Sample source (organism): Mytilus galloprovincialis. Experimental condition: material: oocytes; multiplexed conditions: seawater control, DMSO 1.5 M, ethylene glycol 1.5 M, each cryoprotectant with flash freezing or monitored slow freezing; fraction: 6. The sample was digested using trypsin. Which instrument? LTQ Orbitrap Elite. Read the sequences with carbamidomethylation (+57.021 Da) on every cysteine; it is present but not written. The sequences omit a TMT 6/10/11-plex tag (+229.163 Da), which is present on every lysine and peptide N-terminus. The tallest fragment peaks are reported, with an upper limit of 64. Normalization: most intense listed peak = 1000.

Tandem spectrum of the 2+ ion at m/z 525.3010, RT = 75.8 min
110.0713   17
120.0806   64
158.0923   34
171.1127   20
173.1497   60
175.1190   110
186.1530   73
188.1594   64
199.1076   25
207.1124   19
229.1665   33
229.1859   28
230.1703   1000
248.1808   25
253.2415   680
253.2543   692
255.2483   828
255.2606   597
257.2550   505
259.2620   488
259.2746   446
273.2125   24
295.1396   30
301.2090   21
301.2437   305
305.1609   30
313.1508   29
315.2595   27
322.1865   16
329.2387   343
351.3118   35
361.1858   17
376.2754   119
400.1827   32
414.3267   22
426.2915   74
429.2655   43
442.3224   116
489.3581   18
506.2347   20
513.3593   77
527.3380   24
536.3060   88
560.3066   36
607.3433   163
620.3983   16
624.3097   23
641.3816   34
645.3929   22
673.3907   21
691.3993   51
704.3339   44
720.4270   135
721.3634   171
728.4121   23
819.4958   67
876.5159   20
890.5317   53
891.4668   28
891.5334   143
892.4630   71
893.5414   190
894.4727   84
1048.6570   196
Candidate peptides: {"VPTNSFR": "90%"}
Mods: only the fixed ones | Error: +0.6 ppm | Explained intensity: 26% | From protein: Adiponectin receptor (MGAL_10B065450, A0A8B6ELA2) | Organism: Mytilus galloprovincialis
Assignments:
- 120.08: imm. F
- 158.09: y1-17
- 175.12: y1
- 230.17: cleaved tag
- 301.24: a1
- 305.16: y2-17
- 322.19: y2
- 329.24: b1
- 361.19: y6^2
- 426.29: b2
- 506.23: y4-17
- 527.34: b3
- 624.31: y5
- 641.38: b4
- 704.33: y6-17
- 721.36: y6
- 728.41: b5